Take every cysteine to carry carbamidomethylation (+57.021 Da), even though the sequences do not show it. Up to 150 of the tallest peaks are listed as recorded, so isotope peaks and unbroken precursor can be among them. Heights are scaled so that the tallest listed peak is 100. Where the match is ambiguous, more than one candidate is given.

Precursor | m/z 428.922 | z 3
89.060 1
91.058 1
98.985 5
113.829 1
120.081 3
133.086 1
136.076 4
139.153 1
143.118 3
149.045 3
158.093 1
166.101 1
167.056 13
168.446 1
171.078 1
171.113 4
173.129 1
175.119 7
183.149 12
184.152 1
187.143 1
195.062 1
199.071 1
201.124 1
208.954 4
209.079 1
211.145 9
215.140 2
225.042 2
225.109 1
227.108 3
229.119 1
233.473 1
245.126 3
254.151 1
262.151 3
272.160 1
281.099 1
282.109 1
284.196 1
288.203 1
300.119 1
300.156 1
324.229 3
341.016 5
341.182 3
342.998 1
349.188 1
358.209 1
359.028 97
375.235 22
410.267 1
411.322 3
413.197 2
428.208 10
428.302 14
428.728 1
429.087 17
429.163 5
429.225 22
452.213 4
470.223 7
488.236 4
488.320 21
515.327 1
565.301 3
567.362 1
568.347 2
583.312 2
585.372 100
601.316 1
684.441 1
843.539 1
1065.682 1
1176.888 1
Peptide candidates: {"ESTLGLVPLLSR": 0.99}
Modifications: none | Chemical formula: C57H101N15O18 | Calculated mass: 1283.7449 Da | Share of listed intensity explained: 47% | Bond coverage: 7 of 11 | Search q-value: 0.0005 | Protein match: GB1/RHD3-type G domain-containing protein (SEY1, A0A8S8ZF01) | Residues: 647-658 | Order taken from the database: E1-G5
Peak annotations: 175.119 y1 +R, 262.151 y2 +S, 375.235 y3 +L, 488.320 y4 +L, 585.372 y5 +P, 684.441 y6 +V, 488.236 b5, 601.316 b6 +L, 158.093 y1-NH3, 245.126 y2-NH3, 358.209 y3-NH3, 567.362 y5-H2O, 568.347 y5-NH3, 199.071 b2-H2O, 300.119 b3-H2O, 470.223 b5-H2O, 583.312 b6-H2O, 143.118 int(LG-CO), 171.113 int(LG), 173.129 int(LS-CO), 183.149 int(PL-CO), 187.143 int(TL-CO), 201.124 int(LS), 211.145 int(PL), 215.140 int(TL), 254.151 int(TLG-H2O), 272.160 int(TLG), 284.196 int(LGL), 324.229 int(PLL), 184.152 int(PL-CO) M+1

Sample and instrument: Species: Sordaria macrospora. Digestion enzyme: trypsin. Instrument for these spectra: Q Exactive HF. Note that fragments of known charge are reported as if singly charged.